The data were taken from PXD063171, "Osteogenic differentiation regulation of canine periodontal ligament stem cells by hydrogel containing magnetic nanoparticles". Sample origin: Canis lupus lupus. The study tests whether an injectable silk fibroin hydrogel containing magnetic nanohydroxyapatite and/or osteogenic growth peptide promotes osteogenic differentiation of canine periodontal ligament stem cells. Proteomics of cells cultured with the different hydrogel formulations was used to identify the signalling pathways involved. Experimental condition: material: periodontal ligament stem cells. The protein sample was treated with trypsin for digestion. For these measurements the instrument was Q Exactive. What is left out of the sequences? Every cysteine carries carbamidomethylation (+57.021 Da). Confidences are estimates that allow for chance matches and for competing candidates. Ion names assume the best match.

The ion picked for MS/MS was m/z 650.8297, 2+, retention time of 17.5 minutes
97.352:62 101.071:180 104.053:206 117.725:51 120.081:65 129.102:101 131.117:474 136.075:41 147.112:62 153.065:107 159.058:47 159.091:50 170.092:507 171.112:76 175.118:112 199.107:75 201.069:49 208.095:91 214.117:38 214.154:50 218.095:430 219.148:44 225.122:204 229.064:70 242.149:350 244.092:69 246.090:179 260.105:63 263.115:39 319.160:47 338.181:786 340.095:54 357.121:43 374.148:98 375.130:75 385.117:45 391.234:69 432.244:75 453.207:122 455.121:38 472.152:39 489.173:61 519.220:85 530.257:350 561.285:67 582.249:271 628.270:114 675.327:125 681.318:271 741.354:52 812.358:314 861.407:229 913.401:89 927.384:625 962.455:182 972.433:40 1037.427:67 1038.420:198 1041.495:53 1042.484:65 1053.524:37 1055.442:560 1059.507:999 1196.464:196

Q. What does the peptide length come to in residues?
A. Residues: 11.

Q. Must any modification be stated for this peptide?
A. None to report.

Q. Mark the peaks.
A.
147.112  y1 +K
319.160  y3 +GD
432.244  y4 +L
561.285  y5 +E
675.327  y6 +N
861.407  y7 +W
962.455  y8 +T
1059.507  y9 +P
530.257  y9^2
242.149  b2 +LQ
129.102  y1-18
1041.495  y9-18
1042.484  y9-17
225.122  b2-17
214.154  a2
628.270  int PTWNE
741.354  int PTWNEL
101.071  immonium Q
159.091  immonium W

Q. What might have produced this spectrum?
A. LQPTWNELGDK (almost certain)
Probably mixed in: NMQDMVEDYR (2+, m/z 650.77): y1 175.118, b2 246.090, y2 338.181, b3 374.148, y3 453.207, b4 489.173, y4 582.249, y5 681.318, y6 812.358, y7 927.384, y8 1055.442